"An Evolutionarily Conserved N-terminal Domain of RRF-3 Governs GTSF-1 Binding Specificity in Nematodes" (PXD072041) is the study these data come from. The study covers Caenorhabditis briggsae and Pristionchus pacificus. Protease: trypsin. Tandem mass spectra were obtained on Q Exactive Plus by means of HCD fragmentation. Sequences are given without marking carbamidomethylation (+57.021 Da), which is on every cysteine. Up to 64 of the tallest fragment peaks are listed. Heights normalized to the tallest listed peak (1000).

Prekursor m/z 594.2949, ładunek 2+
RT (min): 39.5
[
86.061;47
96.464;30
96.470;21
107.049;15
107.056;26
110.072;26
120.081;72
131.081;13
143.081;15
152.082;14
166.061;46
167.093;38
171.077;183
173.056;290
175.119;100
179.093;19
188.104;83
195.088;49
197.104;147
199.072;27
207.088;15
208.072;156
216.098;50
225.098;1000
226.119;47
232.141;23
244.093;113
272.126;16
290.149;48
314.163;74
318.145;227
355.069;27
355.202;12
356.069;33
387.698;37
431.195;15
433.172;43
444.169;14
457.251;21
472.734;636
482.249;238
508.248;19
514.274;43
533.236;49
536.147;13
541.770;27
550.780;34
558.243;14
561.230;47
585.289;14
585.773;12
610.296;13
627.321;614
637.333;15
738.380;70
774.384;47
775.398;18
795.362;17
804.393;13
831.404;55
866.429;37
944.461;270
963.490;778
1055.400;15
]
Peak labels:
- y1 +R, 175.119
- y2 +D, 290.149
- y5 +FSL, 637.333
- y6 +T, 738.380
- y7 +Q, 866.429
- y8 +P, 963.490
- y8 2+, 482.249
- y9 2+ +H, 550.780
- b2 +SH, 225.098
- y9-H2O 2+, 541.770
- b2-H2O, 207.088
- a2, 197.104
- parent-H2O 2+, 585.289
- parent-NH3 2+, 585.773
- int PQ, 226.119
- immonium H, 110.072
- immonium F, 120.081
Plausible peptides: {"SHPQTFSLDR": "99%"}
PTMs: none
Explained intensity: 42%
Bonds covered: 7 of 9
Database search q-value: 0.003
Protein: Fibronectin type-III domain-containing protein (WBGene00107389, A0A8R1UDF7)
Residues: 1526-1535
Protein's organism: Pristionchus pacificus
Observed mass: 1186.575 Da
Order not fixed by the main ion series: F6-L8